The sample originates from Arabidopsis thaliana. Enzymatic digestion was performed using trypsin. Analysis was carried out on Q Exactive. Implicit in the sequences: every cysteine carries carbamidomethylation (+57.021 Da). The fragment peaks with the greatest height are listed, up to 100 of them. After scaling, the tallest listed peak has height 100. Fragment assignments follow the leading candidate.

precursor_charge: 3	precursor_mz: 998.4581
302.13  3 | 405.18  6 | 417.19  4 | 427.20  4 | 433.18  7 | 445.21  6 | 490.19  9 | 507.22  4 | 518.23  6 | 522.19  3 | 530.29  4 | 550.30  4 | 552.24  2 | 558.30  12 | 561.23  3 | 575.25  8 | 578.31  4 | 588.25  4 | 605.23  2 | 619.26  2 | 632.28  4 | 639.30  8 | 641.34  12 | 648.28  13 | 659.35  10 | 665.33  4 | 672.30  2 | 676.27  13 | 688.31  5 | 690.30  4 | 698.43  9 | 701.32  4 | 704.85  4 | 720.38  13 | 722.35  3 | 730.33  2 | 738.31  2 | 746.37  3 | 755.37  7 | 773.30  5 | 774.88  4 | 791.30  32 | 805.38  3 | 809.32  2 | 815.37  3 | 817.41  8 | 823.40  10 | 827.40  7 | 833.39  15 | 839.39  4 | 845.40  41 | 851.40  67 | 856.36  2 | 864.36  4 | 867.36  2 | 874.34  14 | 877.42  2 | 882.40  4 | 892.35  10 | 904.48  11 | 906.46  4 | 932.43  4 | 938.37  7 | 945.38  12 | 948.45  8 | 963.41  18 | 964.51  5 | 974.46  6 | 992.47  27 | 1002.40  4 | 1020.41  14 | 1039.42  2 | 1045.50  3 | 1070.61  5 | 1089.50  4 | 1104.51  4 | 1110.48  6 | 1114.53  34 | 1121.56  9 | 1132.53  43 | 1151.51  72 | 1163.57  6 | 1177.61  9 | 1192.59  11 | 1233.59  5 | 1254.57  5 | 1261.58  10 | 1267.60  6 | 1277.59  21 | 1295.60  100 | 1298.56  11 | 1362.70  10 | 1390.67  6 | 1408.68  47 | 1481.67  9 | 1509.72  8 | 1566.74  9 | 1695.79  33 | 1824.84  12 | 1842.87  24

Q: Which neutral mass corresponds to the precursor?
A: 2992.352 Da, found by subtracting 1.00728 from the m/z and multiplying the difference by 3.

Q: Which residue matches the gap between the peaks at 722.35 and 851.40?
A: Subtraction gives 129.05, which matches the residue mass of glutamate (E) (129.04).

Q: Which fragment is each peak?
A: y8 = 882.40, y11 +PGD = 1151.51, y12 +F = 1298.56, b5 = 578.31, b6 +S = 665.33, b7 +G = 722.35, b8 +E = 851.40, b9 +P = 948.45, b10 +P = 1045.50, b11 +S = 1132.53, b12 +Y = 1295.60, b13 +L = 1408.68, b14 +T = 1509.72, b15 +G = 1566.74, b16 +E = 1695.79, b17 +F = 1842.87, y7-H2O = 701.32, b8-H2O = 833.39, b11-H2O = 1114.53, b12-H2O = 1277.59, b13-H2O = 1390.67, b17-H2O = 1824.84, a5 = 550.30, a8 = 823.40, a12 = 1267.60, internal PPSY = 445.21, internal PGDYG = 490.19, internal PPSYL = 558.30, internal PGDYGW = 676.27

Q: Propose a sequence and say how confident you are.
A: YLGPFSGEPPSYLTGEFPGDYGWDTAGL - 0.99